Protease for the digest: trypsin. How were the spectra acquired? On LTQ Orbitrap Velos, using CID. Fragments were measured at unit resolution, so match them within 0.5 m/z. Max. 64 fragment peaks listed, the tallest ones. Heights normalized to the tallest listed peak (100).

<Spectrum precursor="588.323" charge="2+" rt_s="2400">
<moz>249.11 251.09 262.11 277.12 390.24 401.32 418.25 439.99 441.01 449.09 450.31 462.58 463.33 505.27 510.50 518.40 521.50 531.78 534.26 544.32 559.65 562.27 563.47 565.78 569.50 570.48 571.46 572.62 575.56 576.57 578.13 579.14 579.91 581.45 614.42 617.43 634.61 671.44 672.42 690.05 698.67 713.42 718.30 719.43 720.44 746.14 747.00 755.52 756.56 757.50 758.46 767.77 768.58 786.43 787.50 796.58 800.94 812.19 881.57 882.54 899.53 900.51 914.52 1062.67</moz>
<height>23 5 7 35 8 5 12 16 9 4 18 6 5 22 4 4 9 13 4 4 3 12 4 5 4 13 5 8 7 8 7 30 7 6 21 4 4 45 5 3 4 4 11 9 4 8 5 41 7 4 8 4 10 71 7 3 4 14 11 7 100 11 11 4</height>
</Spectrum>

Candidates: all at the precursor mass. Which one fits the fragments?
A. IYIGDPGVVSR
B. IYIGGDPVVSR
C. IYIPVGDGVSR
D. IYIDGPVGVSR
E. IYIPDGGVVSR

Candidate D: IYIDGPVGVSR. Matching the b and y ions to the spectrum gives 11 for A, 10 for B, 11 for C, 15 for D and 9 for E.

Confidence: 99%
Explained peaks: a(2) (249.11); y(2) (262.11); b(2) (277.12); b(3) (390.24); y(4)-NH3 (401.32); y(4) (418.25); y(9) 2+ (450.31); b(4) (505.27); y(10) 2+ (531.78); b(5)-H2O (544.32); b(5) (562.27); b(5) isotope (563.47); prec-H2O 2+ (579.14); y(6) (614.42); y(7) (671.44); y(7) isotope (672.42); b(7) (758.46); y(8) (786.43); y(9)-H2O (881.57); y(9) (899.53); y(9) isotope (900.51); b(9) (914.52); y(10) (1062.67)